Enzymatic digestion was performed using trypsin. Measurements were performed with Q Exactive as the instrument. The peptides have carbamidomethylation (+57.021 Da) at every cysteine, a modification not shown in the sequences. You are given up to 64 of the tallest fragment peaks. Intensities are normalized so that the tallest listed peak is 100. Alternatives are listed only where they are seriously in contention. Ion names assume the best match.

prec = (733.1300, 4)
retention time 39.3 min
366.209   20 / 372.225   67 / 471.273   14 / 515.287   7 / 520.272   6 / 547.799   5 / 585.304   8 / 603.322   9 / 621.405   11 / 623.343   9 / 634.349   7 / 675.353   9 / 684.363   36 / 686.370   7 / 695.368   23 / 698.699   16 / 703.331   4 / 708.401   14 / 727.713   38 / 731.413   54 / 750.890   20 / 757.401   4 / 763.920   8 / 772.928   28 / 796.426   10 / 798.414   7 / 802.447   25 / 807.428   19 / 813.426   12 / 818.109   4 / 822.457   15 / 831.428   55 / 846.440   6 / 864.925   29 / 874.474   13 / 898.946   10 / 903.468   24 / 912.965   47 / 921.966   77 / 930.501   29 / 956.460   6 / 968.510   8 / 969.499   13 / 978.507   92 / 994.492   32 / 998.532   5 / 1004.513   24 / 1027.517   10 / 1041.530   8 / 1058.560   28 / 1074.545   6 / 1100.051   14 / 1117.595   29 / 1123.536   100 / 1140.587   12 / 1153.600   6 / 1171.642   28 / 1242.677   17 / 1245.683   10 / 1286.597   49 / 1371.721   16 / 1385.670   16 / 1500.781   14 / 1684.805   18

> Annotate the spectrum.
| m/z | ion |
|---|---|
| 372.23 | y4 |
| 731.41 | y7 +PYV |
| 366.21 | y7++ |
| 846.44 | y8 +D |
| 903.47 | y9 +G |
| 1004.51 | y10 +T |
| 1117.60 | y11 +L |
| 1245.68 | y12 +K |
| 623.34 | y12++ |
| 708.40 | y14++ +AV |
| 772.93 | y15++ +E |
| 822.46 | y16++ +V |
| 968.51 | y18++ +EY |
| 684.36 | b6 |
| 831.43 | b7 +F |
| 994.49 | b8 +Y |
| 1123.54 | b9 +E |
| 1286.60 | b10 +Y |
| 1385.67 | b11 +V |
| 1684.81 | b14 +EAV |
| 695.37 | b18+++ |
| 1100.05 | b19++ +D |
| 763.92 | y15-H2O++ |
| 1041.53 | y19-NH3++ |
| 813.43 | b7-H2O |
| 585.30 | internal-PYVPAG |
| 703.33 | internal-PTDIEF |

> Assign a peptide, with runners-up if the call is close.
KPTDIEFYEYVEAVKLTGDPYVPAGK
Estimated probability: 0.99